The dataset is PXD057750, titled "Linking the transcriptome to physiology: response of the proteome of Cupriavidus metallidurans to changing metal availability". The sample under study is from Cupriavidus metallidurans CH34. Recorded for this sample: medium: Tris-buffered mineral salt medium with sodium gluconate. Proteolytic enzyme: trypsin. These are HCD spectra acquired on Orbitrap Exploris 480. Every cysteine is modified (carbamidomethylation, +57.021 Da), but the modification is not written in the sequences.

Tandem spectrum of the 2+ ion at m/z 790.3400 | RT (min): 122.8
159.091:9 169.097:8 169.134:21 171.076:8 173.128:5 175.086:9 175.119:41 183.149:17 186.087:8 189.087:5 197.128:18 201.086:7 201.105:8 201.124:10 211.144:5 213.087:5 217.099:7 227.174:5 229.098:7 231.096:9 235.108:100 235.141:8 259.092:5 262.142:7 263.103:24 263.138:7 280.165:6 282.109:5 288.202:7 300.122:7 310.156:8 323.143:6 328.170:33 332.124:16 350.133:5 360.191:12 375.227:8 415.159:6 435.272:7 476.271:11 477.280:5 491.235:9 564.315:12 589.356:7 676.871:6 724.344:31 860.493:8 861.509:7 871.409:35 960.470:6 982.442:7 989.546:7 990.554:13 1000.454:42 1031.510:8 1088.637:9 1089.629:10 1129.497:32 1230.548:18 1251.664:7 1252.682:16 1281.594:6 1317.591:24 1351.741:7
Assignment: DFSTEEFCEFLR (prob. 0.99)
Precursor error: -0.4 ppm
Share of listed intensity explained: 49%
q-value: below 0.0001
Protein match: Transcriptional regulator (Rmet_3884, Q1LGH4)
Taxon: Cupriavidus metallidurans
Precursor neutral mass: 1578.665 Da
Residues whose order the peaks leave open: D1-F2
Ions assigned: y1 at 175.119 | y2 at 288.202 | y3 at 435.272 | y4 at 564.315 | y5 at 724.344 | y6 at 871.409 | y7 at 1000.454 | y8 at 1129.497 | y9 at 1230.548 | b2 at 263.103 | b3 at 350.133 | y7-H2O at 982.442 | b3-H2O at 332.124 | a2 at 235.108 | int ST-H2O at 171.076 | int ST at 189.087 | int TE-H2O at 213.087 | int TE at 231.096 | int EE at 259.092
Probable second peptide in the scan: MPVYVEASILTLDK, 2+, precursor 789.93. Ions: y2 at 262.142 | b3 at 328.170 | y3 at 375.227 | y4 at 476.271 | b4 at 491.235 | y5 at 589.356 | y9 at 989.546